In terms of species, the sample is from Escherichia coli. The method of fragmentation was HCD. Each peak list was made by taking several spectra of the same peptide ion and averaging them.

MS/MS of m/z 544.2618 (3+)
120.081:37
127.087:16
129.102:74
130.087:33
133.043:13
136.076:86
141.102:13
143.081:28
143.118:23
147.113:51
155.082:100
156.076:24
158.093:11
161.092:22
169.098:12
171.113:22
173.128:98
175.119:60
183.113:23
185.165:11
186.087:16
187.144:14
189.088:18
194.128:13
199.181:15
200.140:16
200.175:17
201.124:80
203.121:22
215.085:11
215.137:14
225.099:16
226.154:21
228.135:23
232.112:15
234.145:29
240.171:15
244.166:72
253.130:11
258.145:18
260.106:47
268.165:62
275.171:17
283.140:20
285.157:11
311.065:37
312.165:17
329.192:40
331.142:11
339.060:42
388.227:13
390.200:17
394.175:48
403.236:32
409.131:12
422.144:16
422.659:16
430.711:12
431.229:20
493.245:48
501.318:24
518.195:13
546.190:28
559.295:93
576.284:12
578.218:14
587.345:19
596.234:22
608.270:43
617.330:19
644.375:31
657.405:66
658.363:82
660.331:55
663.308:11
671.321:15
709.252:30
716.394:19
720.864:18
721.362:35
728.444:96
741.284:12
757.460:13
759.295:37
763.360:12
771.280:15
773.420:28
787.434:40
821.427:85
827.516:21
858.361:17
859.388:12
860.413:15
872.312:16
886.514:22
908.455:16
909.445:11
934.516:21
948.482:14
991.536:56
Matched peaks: 129.102 [y1-H2O]; 130.087 [y1-NH3]; 136.076 [imm. Y]; 147.113 [y1]; 200.140 [y2-H2O]; 201.124 [y2-NH3]; 225.099 [a2]; 578.218 [b5-H2O]; 596.234 [b5]; 660.331 [y6]; 741.284 [b6-H2O]; 759.295 [b6]; 773.420 [y7]; 858.361 [b7]
Matches:
- N[+0.9840]HLDDYVIGQEQAK: fairly confident, 90%
Modified residues: deamidation on N1
Calculated monoisotopic mass: 1629.7635 Da
Share of listed intensity explained: 18%
Cleavages seen: 5 of 13